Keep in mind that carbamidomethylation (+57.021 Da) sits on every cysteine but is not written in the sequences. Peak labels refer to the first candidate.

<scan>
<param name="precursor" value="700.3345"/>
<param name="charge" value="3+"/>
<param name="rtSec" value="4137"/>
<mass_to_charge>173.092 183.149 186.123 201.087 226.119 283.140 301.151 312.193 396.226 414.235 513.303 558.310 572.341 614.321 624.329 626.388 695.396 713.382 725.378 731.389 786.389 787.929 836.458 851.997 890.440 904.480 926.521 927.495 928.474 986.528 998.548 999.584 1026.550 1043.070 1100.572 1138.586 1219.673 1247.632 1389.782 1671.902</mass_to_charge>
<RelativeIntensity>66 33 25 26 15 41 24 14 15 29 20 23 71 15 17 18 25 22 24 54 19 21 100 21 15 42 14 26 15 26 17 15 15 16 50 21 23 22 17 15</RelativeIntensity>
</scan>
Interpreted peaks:
- y8, 904.480
- y10, 1138.586
- y13 2+, 725.378
- b3, 301.151
- b2-H2O, 226.119
- b3-H2O, 283.140
Likeliest peptide: DKGPAT[+79.9663]PDVPHPDDLIGFK
Confidence: toss-up, 60%
Neutral mass: 2097.982 Da

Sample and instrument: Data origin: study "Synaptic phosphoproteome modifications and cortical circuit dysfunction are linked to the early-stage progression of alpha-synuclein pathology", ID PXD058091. The sample analysed here came from Mus musculus. Sample conditions: strain: C57; material: sensorimotor cortex homogenate; treatment: monomeric alpha-synuclein (control); time: 3 months post-injection; extract: phosphopeptide enrichment (PolyMAC). Enzyme used for proteolysis: trypsin. Instrument: Orbitrap Fusion Lumos, HCD.